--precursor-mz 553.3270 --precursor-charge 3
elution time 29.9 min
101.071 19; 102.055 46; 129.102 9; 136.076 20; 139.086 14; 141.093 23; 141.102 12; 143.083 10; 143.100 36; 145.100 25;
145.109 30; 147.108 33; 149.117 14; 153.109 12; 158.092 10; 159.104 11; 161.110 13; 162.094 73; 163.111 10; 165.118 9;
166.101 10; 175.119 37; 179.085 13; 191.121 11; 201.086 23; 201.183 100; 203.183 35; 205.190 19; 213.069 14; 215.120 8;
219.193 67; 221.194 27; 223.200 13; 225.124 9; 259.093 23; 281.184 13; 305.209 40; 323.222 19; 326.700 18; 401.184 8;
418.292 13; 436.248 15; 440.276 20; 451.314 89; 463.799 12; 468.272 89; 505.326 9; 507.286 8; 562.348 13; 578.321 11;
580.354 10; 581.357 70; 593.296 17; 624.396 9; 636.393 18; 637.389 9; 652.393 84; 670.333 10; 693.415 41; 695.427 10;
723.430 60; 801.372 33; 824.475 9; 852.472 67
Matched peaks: y1 at 451.31; y3 at 636.39; y4 at 693.42; b1 at 468.27; b2 at 581.36; b3 at 652.39; b4 at 723.43; b5 at 852.47; y2-NH3 at 562.35; a1 at 440.28; a3 at 624.40; a5 at 824.48; imm Q at 101.07; imm E at 102.06; imm Y at 136.08; intact tag at 305.21
Best hit: (itraq8)-YLAAELGGQK(itraq8) [99%]
Modified residues: an iTRAQ 8-plex tag on the N-terminus and an iTRAQ 8-plex tag on K10
Formula: C61[13C]14H124N18[15N]2O21
Theoretical neutral mass: 1656.9660 Da
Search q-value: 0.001
Source protein: Enoyl-[acyl-carrier-protein] reductase [NADH] (MAE_01820, B0JRF9)
Location: 174-183
Protein's organism: Microcystis aeruginosa

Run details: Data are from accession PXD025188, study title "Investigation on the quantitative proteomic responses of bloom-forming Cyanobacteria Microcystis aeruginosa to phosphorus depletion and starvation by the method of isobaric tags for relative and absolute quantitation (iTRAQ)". The sample was sourced from Microcystis aeruginosa. Conditions of this sample: strain: FACHB-905; material: cells; medium: BG-11 with varied phosphorus; time: 7 days; mixed conditions: phosphorus 5.4 mg/L (2 replicates), 0.054 mg/L (3 replicates), 0 mg/L (3 replicates); fraction: SCX fraction 7. The digesting enzyme was trypsin. Acquisition: HCD on Q Exactive HF.